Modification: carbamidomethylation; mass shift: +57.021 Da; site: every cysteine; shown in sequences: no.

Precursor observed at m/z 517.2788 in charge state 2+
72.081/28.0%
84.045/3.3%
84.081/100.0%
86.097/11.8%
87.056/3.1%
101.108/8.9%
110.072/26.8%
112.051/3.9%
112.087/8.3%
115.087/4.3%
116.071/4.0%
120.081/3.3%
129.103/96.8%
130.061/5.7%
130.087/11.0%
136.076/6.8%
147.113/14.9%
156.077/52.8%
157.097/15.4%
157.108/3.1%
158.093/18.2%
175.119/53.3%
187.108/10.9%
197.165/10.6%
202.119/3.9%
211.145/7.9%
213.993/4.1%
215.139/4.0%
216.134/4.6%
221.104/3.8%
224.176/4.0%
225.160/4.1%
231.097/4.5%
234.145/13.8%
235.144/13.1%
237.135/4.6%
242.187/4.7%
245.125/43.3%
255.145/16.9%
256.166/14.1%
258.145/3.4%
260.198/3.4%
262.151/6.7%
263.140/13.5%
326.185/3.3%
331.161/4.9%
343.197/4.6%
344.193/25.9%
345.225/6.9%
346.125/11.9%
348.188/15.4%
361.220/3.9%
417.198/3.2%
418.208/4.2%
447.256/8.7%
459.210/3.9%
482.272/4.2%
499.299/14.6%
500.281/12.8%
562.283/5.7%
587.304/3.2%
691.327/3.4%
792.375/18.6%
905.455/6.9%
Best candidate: KLTEDVNSK (confidence 50%); or KITEDVNSK (confidence 50%)
Measured neutral mass: 1032.543 Da
Peaks accounted for for the first candidate: 72.081 imm V, 84.045 imm E-H2O, 84.081 imm K-NH3, 86.097 imm L/I, 87.056 imm N, 101.108 a1, 129.103 y1-H2O, 130.087 y1-NH3, 147.113 y1, 216.134 y2-H2O, 224.176 b2-H2O, 225.160 b2-NH3, 234.145 y2, 242.187 b2, 331.161 y3-NH3, 346.125 int TED, 348.188 y3, 447.256 y4, 459.210 int LTED, 562.283 y5, 587.304 b5, 691.327 y6, 792.375 y7, 905.455 y8

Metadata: Sample organism: Staphylococcus aureus. Proteins were cut into peptides with trypsin. The spectra were recorded on Q Exactive HF.